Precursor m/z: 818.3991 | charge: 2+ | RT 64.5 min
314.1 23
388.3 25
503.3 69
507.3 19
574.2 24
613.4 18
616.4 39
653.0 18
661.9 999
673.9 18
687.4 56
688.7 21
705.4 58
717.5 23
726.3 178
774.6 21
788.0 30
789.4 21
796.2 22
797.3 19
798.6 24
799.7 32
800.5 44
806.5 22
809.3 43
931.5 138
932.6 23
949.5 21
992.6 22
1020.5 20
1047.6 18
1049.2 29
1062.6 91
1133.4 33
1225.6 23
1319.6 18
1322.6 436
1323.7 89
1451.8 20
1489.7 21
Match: ALEPYMDEALDAGIK
How sure: 0.99
Modifications: none
Chemical formula: C72H114N16O25S
Mass error: -1.5 ppm
Intensity explained: 85%
Precursor neutral mass: 1634.784 Da
Order not shown by the fragments: A1-L2, D7-E8, G13-I14
Fragment assignments: 314.1: b3; 388.3: y4; 503.3: y5; 574.2: b5; 616.4: y6; 661.9: y12++; 687.4: y7; 705.4: b6; 717.5: y13-H2O++; 726.3: y13++; 798.6: y8-H2O; 931.5: y9; 932.6: y9 M+1; 949.5: b8; 1020.5: b9; 1062.6: y10; 1133.4: b10; 1225.6: y11; 1319.6: b12; 1322.6: y12; 1323.7: y12 M+1; 1451.8: y13; 1489.7: b14

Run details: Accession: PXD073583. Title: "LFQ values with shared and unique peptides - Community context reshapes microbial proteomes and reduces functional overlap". Sample conditions: medium: YCFA medium. Digestion enzyme: trypsin. Dissociation method: CID. Expect fragment mass errors of up to 0.5 m/z.